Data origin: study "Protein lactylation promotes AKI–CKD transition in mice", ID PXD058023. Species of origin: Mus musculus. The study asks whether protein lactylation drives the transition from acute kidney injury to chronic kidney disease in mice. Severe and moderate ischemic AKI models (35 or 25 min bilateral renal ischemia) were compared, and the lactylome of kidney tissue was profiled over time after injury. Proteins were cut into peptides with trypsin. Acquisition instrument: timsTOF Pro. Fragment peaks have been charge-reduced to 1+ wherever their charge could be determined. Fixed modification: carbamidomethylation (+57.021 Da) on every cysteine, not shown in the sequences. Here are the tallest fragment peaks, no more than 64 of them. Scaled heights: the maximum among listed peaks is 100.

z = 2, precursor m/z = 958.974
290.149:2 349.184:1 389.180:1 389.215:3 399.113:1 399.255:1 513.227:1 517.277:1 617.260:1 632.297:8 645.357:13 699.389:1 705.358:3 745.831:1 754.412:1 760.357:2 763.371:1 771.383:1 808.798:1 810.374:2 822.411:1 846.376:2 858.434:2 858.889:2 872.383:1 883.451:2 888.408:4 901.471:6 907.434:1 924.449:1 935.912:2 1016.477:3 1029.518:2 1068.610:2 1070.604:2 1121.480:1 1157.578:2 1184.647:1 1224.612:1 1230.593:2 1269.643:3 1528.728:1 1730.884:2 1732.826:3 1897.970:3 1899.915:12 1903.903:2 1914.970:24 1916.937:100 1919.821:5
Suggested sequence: ALIEMEK[hydroxyisobutyryl]QQQDQVDR
ID confidence: fairly high, 90%
Also possible: -
Formula: C79H133N23O30S | Share of listed intensity explained: 58% | Bond coverage: 10 of 14 | From protein: Non-POU domain-containing octamer-binding protein (Nono, Q99K48) | Residues: 275-289 | Taxon: Mus musculus | Residues the ladder does not order: A1-L2, E4-E6, D14-R15
Annotation: 290.149 = y2 | 389.215 = y3 | 517.277 = y4 | 632.297 = y5 | 760.357 = y6 | 888.408 = y7 | 1016.477 = y8 | 1230.593 = y9 | 810.374 = y12^2+ | 1732.826 = y13 | 901.471 = b7 | 1029.518 = b8 | 1157.578 = b9 | 1528.728 = b12 | 883.451 = b7-18 | 1916.937 = precursor